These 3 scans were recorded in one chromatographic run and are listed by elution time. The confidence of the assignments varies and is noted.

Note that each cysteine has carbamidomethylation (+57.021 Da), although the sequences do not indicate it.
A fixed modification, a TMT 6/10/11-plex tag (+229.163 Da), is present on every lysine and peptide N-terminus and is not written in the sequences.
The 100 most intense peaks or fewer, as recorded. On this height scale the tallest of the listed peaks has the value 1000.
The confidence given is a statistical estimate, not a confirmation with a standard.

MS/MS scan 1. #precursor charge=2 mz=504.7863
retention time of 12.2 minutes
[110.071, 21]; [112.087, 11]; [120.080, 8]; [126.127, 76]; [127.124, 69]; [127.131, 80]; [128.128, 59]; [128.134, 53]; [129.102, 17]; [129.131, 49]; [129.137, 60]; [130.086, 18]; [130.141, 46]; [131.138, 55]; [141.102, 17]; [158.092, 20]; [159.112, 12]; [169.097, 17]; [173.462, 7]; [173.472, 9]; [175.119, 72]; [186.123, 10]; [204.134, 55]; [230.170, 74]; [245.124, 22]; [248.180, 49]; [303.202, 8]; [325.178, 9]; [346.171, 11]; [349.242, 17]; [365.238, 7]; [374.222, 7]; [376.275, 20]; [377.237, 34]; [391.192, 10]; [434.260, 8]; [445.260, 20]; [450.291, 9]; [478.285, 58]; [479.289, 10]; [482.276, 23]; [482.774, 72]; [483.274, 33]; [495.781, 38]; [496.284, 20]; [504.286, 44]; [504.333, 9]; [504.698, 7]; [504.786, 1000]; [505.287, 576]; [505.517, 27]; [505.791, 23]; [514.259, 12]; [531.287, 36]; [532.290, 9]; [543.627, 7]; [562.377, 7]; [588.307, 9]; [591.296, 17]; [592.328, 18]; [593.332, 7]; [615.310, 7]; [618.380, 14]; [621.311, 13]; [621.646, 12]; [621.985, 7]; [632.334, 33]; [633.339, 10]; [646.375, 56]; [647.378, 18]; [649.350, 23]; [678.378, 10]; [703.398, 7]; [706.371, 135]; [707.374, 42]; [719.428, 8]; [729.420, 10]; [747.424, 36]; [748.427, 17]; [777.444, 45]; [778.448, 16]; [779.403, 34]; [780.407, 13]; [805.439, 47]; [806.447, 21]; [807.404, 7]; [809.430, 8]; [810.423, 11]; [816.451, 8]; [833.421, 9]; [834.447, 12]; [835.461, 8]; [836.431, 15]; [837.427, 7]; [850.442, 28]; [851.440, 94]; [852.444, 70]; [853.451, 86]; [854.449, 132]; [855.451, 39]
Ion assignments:
y1 175.119
y5 531.287
y6 632.334
b1 377.237
b2 478.285
b4 646.375
b5 747.424
b6 834.447
y1-NH3 158.092
y2-NH3 245.124
y3-NH3 346.171
y5-NH3 514.259
y6-NH3 615.310
a1 349.242
a2 450.291
a4 618.380
a5 719.428
precursor-H2O²⁺ 495.781
precursor²⁺ 504.786
R-NH3 immonium 112.087
F immonium 120.080
whole tag 230.170
reporter ion 126.127
reporter ion 127.124
reporter ion 127.131
reporter ion 128.128
reporter ion 128.134
reporter ion 129.131
reporter ion 129.137
reporter ion 130.141
reporter ion 131.138
b2+i 479.289
precursor-H2O²⁺+i 496.284
precursor²⁺+i 505.287
precursor²⁺+2i 505.791
y5+i 532.290
y6+i 633.339
b4+i 647.378
b5+i 748.427
Peptide: FTPATSR (prob. 0.40)

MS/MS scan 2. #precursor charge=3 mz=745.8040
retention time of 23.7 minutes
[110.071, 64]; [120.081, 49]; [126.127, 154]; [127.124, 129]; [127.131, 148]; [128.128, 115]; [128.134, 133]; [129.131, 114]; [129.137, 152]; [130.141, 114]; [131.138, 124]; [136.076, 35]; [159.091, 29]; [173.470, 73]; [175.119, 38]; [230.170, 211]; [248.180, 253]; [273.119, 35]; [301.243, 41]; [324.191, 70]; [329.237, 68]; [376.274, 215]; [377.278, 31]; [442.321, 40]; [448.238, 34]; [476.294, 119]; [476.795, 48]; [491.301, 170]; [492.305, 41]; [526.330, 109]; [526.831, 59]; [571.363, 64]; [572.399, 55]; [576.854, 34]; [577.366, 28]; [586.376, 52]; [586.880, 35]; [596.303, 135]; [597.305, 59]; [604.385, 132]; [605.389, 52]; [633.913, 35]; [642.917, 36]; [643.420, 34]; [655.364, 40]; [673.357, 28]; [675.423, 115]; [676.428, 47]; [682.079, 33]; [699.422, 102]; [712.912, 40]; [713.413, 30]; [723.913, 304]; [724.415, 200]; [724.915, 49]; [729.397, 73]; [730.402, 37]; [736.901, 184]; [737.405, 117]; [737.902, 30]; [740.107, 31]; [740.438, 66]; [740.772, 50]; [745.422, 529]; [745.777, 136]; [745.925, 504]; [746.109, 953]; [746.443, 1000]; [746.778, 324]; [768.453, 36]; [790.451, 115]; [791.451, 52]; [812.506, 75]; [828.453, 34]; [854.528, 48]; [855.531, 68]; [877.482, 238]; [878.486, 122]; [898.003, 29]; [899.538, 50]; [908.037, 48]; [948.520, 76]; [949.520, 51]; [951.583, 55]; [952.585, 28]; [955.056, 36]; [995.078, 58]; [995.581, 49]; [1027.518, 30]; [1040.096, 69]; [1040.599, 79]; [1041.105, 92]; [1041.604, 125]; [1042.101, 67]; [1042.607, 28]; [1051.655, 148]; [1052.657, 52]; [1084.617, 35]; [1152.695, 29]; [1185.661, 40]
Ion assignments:
y1 376.274
y3 572.399
y6 854.528
y7 951.583
y7²⁺ 476.294
b1 329.237
b7²⁺ 586.376
b8²⁺ 642.917
b7-H2O²⁺ 577.366
b8-H2O²⁺ 633.913
a1 301.243
whole tag 230.170
reporter ion 126.127
reporter ion 127.124
reporter ion 127.131
reporter ion 128.128
reporter ion 128.134
reporter ion 129.131
reporter ion 129.137
reporter ion 130.141
reporter ion 131.138
y1+i 377.278
y7²⁺+i 476.795
b7²⁺+i 586.880
b8²⁺+i 643.420
y7+i 952.585
Peptide: VKVDLASLPPNAPVK (prob. 0.75)

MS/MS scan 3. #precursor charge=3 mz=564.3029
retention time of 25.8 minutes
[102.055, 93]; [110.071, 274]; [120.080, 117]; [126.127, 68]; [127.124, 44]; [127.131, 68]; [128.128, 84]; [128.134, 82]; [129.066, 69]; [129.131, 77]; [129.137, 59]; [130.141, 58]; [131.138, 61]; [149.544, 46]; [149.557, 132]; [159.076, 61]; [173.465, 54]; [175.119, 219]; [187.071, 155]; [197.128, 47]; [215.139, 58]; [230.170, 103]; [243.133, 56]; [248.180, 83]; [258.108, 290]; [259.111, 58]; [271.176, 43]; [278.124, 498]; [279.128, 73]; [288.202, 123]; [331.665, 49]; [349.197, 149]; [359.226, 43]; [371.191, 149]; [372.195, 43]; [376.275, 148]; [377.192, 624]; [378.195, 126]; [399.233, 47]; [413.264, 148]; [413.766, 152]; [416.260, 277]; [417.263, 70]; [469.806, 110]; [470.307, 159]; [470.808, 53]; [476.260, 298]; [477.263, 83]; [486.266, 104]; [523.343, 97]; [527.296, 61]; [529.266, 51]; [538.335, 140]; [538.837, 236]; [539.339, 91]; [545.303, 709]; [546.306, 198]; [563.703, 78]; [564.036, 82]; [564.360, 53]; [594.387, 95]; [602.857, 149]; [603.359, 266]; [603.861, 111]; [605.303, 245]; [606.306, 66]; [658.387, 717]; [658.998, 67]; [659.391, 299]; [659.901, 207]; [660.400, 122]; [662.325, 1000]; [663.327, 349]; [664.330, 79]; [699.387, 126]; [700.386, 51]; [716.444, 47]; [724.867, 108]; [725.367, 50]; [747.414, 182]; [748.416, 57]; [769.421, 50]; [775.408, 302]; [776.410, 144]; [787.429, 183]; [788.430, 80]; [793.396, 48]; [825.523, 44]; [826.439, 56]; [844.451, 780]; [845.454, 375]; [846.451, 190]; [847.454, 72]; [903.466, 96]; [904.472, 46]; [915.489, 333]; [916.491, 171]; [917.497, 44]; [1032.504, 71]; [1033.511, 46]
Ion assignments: no assignments
Peptide: no peptide assigned

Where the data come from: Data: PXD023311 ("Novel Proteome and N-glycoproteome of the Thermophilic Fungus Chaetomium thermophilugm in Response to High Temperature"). This sample is of Thermochaetoides thermophila origin. The sample: strain: CGMCC 3.17990; material: mycelium; medium: CCM medium; time: 3 days growth; temperature: 30, 50 and 55 °C mixed in one TMT set; fraction: 5. The peptides come from proteins digested with trypsin. Spectra from Q Exactive Plus, fragmentation method HCD.